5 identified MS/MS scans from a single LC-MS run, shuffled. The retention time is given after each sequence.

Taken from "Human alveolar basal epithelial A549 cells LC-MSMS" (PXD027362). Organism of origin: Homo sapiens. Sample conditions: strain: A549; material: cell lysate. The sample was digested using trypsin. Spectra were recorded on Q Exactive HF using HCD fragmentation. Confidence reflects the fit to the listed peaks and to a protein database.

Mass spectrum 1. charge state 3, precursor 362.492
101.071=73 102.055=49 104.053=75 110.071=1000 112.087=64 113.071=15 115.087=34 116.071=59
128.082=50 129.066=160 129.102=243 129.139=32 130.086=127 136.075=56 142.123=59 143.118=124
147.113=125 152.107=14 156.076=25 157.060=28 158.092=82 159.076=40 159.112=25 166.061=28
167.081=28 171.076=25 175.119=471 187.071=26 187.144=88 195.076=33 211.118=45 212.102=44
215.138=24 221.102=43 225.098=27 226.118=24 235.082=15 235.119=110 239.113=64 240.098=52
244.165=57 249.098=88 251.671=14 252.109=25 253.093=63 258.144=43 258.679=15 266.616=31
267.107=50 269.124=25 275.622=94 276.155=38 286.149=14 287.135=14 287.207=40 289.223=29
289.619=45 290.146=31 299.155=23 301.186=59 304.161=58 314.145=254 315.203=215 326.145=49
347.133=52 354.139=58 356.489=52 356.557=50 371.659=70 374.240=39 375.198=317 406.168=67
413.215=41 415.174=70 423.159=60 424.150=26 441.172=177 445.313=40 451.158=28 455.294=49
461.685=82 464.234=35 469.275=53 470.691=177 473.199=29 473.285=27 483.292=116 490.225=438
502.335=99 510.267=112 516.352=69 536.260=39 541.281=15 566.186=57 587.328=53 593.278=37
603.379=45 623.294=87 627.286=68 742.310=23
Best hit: QQSDHDAER (prob. 0.99)
Assignments:
ion	m/z
y1	175.12
y2	304.16
y3	375.20
y4	490.23
y5	627.29
y5 2+	314.15
y6	742.31
y6 2+	371.66
y7 2+	415.17
y1-NH3	158.09
y2-H2O	286.15
y2-NH3	287.14
y4-NH3	473.20
y7-H2O 2+	406.17
y8-NH3 2+	470.69
b2-H2O	239.11
b2-NH3	240.10
b3-H2O	326.15
b4-H2O	441.17
b5-H2O 2+	289.62
b6-H2O 2+	347.13
a1	101.07
p-H2O 3+	356.49
DA-CO internal	159.08
DA internal	187.07
DH-CO internal	225.10
DH internal	253.09
Imm-E	102.06
Imm-H	110.07
Imm-R-NH3	112.09
Elution time: 6.3 minutes

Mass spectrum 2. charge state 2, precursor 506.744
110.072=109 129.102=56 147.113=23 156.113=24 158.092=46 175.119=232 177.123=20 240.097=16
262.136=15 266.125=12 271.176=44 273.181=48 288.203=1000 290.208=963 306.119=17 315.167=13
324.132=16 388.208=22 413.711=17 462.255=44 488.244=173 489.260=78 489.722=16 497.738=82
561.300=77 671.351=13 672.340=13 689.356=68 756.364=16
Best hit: EGHQSEGLR (prob. 0.99)
Assignments:
ion	m/z
y1	175.12
y2	288.20
y5	561.30
y6	689.36
y7 2+	413.71
b3	324.13
y1-NH3	158.09
y2-NH3	271.18
y6-H2O	671.35
b3-H2O	306.12
p-H2O 2+	497.74
HQ internal	266.13
Imm-H	110.07
Elution time: 10.4 minutes

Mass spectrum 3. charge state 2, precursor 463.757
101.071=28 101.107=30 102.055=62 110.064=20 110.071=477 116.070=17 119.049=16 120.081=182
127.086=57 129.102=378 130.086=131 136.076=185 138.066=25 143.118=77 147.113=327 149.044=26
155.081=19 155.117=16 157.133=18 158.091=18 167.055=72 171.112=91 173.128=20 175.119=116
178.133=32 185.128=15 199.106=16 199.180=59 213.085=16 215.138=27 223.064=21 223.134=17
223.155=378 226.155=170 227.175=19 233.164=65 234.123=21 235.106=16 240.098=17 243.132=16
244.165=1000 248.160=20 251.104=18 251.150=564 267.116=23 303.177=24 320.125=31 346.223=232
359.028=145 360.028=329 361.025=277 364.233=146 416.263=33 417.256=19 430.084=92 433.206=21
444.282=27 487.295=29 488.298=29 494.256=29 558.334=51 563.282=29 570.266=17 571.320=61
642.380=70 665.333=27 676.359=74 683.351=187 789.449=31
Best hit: HLIFGDPK (prob. 0.99)
Assignments:
ion	m/z
y1	147.11
y2	244.17
y5	563.28
y6	676.36
y7	789.45
b2	251.15
b3	364.23
b6	683.35
y1-H2O	129.10
y1-NH3	130.09
y2-H2O	226.16
b3-H2O	346.22
b6-H2O	665.33
a2	223.16
LI-CO internal	199.18
DP internal	213.09
LI internal	227.18
FGD internal	320.13
IFGD internal	433.21
Imm-K	101.11
Imm-H	110.07
Imm-F	120.08
Elution time: 20.3 minutes

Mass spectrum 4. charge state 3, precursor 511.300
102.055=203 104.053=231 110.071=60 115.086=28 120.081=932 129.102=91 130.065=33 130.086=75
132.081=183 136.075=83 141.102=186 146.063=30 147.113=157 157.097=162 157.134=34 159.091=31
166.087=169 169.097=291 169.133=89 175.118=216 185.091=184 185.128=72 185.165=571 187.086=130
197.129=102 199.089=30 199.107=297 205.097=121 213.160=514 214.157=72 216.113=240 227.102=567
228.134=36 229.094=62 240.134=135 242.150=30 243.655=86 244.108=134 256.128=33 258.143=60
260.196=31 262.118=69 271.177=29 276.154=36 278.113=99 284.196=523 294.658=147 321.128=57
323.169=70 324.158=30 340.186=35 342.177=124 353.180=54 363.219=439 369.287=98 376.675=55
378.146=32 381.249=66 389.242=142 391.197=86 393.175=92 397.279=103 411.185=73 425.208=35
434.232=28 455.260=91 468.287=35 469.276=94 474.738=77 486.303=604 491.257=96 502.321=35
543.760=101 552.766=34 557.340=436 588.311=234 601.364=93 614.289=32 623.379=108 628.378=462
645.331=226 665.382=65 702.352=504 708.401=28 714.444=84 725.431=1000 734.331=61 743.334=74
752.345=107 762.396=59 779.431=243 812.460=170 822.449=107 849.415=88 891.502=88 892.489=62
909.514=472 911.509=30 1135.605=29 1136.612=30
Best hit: VLALPEPSPAAPTLR (prob. 0.99)
Assignments:
ion	m/z
y1	175.12
y4	486.30
y4 2+	243.66
y5	557.34
y6	628.38
y7	725.43
y7 2+	363.22
y8	812.46
y9	909.51
y9 2+	455.26
y11	1135.61
b2	213.16
b3	284.20
b4	397.28
b6	623.38
y2-NH3	271.18
y4-H2O	468.29
y4-NH3	469.28
y7-NH3	708.40
y9-H2O	891.50
y9-NH3	892.49
a2	185.17
a4	369.29
PA-CO internal	141.10
PS-CO internal	157.10
LA-CO internal	157.13
PA internal	169.10
PS internal	185.09
LA internal	185.13
PT internal	199.11
PE internal	227.10
PAA internal	240.13
SPA internal	256.13
PEP internal	324.16
LPE internal	340.19
PSPA internal	353.18
PEPS internal	411.19
Imm-E	102.06
y11 M+1	1136.61
Elution time: 26.8 minutes

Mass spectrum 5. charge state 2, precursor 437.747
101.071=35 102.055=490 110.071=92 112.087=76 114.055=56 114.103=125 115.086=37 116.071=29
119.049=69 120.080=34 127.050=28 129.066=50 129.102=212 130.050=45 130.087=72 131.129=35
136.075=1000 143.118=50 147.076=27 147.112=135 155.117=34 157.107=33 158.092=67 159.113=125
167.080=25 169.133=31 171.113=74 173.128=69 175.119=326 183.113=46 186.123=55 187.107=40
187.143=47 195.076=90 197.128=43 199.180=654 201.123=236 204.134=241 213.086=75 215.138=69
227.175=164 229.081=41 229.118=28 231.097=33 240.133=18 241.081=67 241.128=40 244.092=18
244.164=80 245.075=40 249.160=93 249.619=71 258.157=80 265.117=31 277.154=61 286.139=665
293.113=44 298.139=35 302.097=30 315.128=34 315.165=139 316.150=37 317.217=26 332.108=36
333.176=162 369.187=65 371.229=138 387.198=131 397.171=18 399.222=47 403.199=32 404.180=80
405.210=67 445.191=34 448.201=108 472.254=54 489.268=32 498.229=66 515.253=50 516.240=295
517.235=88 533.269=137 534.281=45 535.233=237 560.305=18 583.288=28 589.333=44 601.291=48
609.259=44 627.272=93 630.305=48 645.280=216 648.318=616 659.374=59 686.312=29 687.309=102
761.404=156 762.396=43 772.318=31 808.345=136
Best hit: IILSDEGK (prob. 0.99)
Assignments:
ion	m/z
y1	147.11
y2	204.13
y3	333.18
y4	448.20
y5	535.23
y6	648.32
y7	761.40
b2	227.18
y1-H2O	129.10
y1-NH3	130.09
y2-H2O	186.12
y2-NH3	187.11
y3-H2O	315.17
y3-NH3	316.15
y6-H2O	630.31
a2	199.18
DEG internal	302.10
SDE internal	332.11
LSDE internal	445.19
Imm-E	102.06
Elution time: 18.3 minutes